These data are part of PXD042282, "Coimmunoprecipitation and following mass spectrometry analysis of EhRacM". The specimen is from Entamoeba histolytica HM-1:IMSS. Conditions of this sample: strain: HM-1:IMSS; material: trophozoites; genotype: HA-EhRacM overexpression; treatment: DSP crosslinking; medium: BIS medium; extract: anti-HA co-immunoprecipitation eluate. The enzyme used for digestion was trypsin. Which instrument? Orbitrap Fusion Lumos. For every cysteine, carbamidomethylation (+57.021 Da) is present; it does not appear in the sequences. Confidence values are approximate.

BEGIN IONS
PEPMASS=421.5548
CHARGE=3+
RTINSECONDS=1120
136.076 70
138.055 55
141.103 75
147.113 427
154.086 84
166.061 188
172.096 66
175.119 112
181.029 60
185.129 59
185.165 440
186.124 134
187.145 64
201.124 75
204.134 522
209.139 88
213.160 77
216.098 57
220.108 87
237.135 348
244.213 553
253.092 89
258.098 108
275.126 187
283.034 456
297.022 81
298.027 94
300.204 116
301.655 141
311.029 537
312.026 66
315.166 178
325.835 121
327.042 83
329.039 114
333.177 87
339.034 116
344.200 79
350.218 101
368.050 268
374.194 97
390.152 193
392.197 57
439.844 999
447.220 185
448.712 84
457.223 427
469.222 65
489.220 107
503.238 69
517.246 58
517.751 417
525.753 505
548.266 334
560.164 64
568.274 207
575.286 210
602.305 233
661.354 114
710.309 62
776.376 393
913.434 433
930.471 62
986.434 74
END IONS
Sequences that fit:
  IVHHDITNEGK (firm)
Share of listed intensity explained: 52%; Bond coverage: 10 of 10; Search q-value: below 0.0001
Identified fragments: y1 (147.113), a2 (185.165), y2-18 (186.124), y2 (204.134), internal-VH-28 (209.139), b2 (213.160), internal-TN (216.098), internal-VH (237.135), internal-HD (253.092), internal-HH (275.126), b5^2 (301.655), y3-18 (315.166), y3 (333.177), b3 (350.218), internal-VHH (374.194), internal-HHD (390.152), y4 (447.220), y8-17^2 (448.712), y8^2 (457.223), internal-VHHD (489.220), internal-HHDI (503.238), y9^2 (525.753), y5 (548.266), y10^2 (575.286), b5 (602.305), y6 (661.354), y7 (776.376), y8 (913.434), b8 (930.471)